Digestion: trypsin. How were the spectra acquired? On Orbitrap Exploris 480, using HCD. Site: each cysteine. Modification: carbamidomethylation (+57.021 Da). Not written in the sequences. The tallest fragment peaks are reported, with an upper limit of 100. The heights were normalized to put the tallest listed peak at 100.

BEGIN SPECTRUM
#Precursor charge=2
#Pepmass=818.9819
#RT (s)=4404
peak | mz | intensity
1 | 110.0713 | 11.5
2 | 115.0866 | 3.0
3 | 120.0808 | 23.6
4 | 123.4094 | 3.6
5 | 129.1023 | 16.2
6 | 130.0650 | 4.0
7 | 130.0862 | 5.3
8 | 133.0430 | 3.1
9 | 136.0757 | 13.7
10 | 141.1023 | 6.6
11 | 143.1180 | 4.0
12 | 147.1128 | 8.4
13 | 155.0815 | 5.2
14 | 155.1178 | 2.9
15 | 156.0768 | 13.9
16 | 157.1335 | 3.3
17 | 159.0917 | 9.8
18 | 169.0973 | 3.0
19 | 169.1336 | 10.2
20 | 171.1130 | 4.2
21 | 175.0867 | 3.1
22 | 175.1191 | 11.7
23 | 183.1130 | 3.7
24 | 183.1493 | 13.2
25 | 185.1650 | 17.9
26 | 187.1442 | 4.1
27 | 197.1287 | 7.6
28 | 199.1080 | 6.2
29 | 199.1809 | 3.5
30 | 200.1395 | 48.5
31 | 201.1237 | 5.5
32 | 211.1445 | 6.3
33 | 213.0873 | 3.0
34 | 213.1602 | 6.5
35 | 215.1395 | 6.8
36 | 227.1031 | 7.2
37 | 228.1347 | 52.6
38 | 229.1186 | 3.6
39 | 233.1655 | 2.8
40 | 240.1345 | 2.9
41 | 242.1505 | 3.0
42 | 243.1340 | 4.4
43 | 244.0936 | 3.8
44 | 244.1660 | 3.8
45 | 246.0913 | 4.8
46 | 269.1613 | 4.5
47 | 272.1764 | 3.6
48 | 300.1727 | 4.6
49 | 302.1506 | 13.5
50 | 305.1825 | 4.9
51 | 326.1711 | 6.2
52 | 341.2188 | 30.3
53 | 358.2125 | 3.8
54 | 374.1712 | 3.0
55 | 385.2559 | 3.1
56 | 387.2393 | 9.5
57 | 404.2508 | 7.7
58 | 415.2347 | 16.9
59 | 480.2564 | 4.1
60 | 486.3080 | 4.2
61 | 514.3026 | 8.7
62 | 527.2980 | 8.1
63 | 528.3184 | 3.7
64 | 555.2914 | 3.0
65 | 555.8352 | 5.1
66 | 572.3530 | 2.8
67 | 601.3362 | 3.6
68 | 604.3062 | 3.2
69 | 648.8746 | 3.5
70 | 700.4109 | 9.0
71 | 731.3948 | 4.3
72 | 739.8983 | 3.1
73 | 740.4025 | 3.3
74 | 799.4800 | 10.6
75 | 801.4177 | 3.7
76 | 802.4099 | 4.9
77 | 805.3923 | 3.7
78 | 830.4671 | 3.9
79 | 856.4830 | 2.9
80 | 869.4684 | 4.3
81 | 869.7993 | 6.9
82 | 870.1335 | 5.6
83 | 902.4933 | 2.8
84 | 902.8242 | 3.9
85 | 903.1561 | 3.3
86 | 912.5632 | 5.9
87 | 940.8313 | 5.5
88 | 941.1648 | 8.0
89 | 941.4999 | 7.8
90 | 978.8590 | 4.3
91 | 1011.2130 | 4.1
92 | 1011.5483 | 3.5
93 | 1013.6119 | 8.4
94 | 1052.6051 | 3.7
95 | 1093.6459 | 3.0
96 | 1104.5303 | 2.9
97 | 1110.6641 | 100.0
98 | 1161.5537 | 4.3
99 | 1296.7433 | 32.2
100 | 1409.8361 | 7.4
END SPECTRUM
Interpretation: NIIWPTLVQVNIAR, probability 99%
Modified residues: none; Chemical formula: C76H125N21O19; Theoretical neutral mass: 1635.9461 Da; Precursor error: +1.9 ppm; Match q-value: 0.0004; Neutral mass: 1635.949 Da
Interpreted peaks:
- y10, 1110.6641
- b2, 228.1347
- a2, 200.1395
- y11, 1296.7433
- b3, 341.2188
- LV-CO internal, 185.1650
- y1, 175.1191
- y7, 799.4800
- Imm-W, 159.0917
- y6, 700.4109
- y9, 1013.6119
- b4, 527.2980
- TL-H2O internal, 197.1287
- y12, 1409.8361
- TL internal, 215.1395
- LV internal, 213.1602
- PT internal, 199.1080
- y8, 912.5632
- y10^2, 555.8352
- IW internal, 300.1727
- PT-CO internal, 171.1130
- TL-CO internal, 187.1442
- IW-CO internal, 272.1764
- y11^2, 648.8746
- y10-NH3, 1093.6459
- y5, 572.3530